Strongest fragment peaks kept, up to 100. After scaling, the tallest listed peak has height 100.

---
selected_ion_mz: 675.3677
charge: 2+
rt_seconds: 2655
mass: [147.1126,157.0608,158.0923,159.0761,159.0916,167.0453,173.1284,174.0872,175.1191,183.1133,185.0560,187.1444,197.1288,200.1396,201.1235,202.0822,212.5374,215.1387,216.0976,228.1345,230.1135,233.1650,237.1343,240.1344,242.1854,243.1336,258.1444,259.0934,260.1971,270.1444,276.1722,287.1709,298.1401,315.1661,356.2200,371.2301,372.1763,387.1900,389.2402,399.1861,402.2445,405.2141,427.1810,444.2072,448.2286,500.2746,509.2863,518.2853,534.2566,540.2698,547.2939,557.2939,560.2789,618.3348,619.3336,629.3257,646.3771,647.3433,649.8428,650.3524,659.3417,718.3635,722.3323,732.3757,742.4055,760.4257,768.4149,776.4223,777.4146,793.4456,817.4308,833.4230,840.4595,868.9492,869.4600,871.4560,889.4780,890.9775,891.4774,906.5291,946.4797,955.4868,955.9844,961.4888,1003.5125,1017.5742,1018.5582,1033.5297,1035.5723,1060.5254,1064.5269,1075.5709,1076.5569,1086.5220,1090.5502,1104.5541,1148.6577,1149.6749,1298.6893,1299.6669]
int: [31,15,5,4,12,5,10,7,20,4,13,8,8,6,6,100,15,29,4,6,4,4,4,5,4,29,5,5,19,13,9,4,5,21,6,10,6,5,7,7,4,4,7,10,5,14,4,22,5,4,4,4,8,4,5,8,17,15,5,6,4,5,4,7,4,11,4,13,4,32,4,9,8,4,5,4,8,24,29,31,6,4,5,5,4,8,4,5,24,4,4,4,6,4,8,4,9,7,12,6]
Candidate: SNLELFKEELK, near certain
Molecular formula: C61H100N14O20 | Calculated monoisotopic mass: 1348.7238 Da | Precursor mass error: -2.2 ppm | Backbone bonds with an ion: 9 of 10 | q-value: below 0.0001 | Source protein: U2 snRNP-associated SURP motif-containing protein (U2SURP, O15042) | Protein's organism: Homo sapiens | Precursor neutral mass: 1348.721 Da | Order taken from the database: S1-N2
Peak labels: y1 at 147.1126 | a2 at 174.0872 | b2-NH3 at 185.0560 | internal NL-CO at 200.1396 | b2 at 202.0822 | internal LE-CO at 215.1387 | internal NL at 228.1345 | internal KE-H2O at 240.1344 | y2-H2O at 242.1854 | internal LE at 243.1336 | internal KE at 258.1444 | internal EE at 259.0934 | y2 at 260.1971 | internal FK at 276.1722 | a3 at 287.1709 | b3-NH3 at 298.1401 | b3 at 315.1661 | internal LEL at 356.2200 | y3-H2O at 371.2301 | internal EEL at 372.1763 | internal KEE at 387.1900 | y3 at 389.2402 | internal FKE at 405.2141 | b4-NH3 at 427.1810 | b4 at 444.2072 | y4-H2O at 500.2746 | y8-H2O++ at 509.2863 | y4 at 518.2853 | internal FKEE at 534.2566 | b5-NH3 at 540.2698 | b5 at 557.2939 | y5 at 646.3771 | y6-NH3 at 776.4223 | y6 at 793.4456 | y7 at 906.5291 | y8 at 1035.5723 | b9 at 1090.5502 | y9 at 1148.6577

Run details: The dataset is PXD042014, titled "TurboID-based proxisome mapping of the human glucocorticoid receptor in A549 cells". The sample analysed here came from Homo sapiens. Recorded for this sample: strain: A549; material: cells; extract: streptavidin pull-down of biotinylated proteins. The proteins were cleaved with trypsin. The instrument was Q Exactive HF, and the fragmentation method was HCD.